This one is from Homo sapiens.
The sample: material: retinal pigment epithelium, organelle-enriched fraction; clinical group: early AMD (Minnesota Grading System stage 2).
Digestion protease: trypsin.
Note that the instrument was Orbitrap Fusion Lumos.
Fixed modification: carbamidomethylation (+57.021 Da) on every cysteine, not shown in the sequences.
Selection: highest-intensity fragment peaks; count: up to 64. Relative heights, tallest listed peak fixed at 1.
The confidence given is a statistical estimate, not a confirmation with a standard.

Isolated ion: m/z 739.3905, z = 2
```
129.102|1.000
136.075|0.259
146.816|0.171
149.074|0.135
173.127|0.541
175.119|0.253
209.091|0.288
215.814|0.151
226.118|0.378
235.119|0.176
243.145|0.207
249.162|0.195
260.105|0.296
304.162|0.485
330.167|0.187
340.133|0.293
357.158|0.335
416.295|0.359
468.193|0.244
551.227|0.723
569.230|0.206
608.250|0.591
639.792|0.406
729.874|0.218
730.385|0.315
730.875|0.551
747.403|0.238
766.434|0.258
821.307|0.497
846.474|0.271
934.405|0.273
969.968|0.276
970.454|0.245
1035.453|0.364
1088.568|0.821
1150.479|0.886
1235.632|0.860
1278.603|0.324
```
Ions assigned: 175.119 -> y1; 226.118 -> b2-NH3; 243.145 -> b2; 416.295 -> y3; 730.385 -> precursor-H2O^2+; 730.875 -> precursor-NH3^2+; 747.403 -> y6; 846.474 -> y7; 1088.568 -> y9; 1235.632 -> y10
Leading candidate: NKFNQVESDKLR
Confidence: 99%
Elemental formula: C63H104N20O21
Precursor mass error: -1.4 ppm
Cleavages seen: 6 of 11
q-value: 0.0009
Species: Homo sapiens
Stretches of unproven order: N1-K2, N4-Q5, E7-D9, K10-L11